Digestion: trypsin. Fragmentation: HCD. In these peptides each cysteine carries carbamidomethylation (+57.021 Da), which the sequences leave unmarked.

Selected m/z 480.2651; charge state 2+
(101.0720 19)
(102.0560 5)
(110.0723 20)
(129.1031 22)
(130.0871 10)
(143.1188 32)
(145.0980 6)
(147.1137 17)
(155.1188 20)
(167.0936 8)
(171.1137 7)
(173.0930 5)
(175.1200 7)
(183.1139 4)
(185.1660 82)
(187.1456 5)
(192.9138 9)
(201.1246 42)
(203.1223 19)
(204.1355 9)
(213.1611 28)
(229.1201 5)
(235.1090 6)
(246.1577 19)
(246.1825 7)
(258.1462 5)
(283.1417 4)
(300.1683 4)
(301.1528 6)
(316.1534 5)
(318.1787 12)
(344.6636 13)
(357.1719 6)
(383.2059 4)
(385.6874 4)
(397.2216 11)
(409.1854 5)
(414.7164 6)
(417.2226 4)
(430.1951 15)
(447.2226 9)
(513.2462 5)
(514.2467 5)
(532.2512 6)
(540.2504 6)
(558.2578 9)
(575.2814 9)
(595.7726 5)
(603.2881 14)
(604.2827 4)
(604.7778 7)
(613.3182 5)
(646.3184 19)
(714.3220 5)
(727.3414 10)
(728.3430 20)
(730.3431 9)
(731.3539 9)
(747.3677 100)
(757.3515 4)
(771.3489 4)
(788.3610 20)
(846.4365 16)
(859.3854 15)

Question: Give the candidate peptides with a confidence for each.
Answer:
* IVTAQENGK (99%)

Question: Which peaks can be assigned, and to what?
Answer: 101.0720 = Imm-Q, 102.0560 = Imm-E, 129.1031 = y1-H2O, 130.0871 = y1-NH3, 145.0980 = int(TA-CO), 147.1137 = y1, 173.0930 = int(TA), 183.1139 = int(VT-H2O), 185.1660 = a2, 201.1246 = int(VT), 204.1355 = y2, 213.1611 = b2, 300.1683 = y3-H2O, 301.1528 = y3-NH3, 318.1787 = y3, 414.7164 = y8-H2O++, 430.1951 = y4-NH3, 447.2226 = y4, 558.2578 = y5-NH3, 575.2814 = y5, 646.3184 = y6, 730.3431 = y7-NH3, 747.3677 = y7, 846.4365 = y8

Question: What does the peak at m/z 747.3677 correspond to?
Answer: At m/z 747.3677: y7, corresponding to the last 7 residues (TAQENGK), charge 1+.

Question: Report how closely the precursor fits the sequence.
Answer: Using the theoretical m/z of 480.2615, one obtains an error of +7.6 ppm.